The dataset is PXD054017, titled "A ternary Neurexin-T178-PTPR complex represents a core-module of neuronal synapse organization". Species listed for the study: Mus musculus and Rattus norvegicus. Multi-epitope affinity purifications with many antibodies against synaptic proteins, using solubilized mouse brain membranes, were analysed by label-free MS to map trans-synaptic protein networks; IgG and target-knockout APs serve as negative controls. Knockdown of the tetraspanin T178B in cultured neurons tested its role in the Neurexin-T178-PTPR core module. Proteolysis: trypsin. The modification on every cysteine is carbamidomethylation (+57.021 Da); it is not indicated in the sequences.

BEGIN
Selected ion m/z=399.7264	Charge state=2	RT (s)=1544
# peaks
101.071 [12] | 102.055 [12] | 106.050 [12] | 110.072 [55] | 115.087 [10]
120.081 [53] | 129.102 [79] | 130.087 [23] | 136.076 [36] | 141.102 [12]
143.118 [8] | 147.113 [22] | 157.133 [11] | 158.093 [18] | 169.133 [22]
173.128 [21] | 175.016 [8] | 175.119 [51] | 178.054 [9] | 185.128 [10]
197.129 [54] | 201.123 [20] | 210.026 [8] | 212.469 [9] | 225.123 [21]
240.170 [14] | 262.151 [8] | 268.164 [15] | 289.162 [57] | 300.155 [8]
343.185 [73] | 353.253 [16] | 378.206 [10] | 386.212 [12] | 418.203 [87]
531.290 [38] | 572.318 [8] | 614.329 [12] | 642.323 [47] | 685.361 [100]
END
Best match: IAT[-18.0106]LEGGR
Confidence: 0.90
Molecular formula: C34H59N11O11
Calculated monoisotopic mass: 797.4396 Da
Precursor error: -1.6 ppm
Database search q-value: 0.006
Precursor neutral mass: 797.438 Da
Labelled peaks: 102.06 is imm. E; 157.13 is a2; 158.09 is y1-NH3; 169.13 is T[-18.0106]L-CO internal; 175.12 is y1; 185.13 is b2; 197.13 is T[-18.0106]L internal; 240.17 is a3; 268.16 is b3; 289.16 is y3; 300.16 is LEG internal; 343.19 is y7++; 418.20 is y4; 531.29 is y5; 614.33 is y6; 685.36 is y7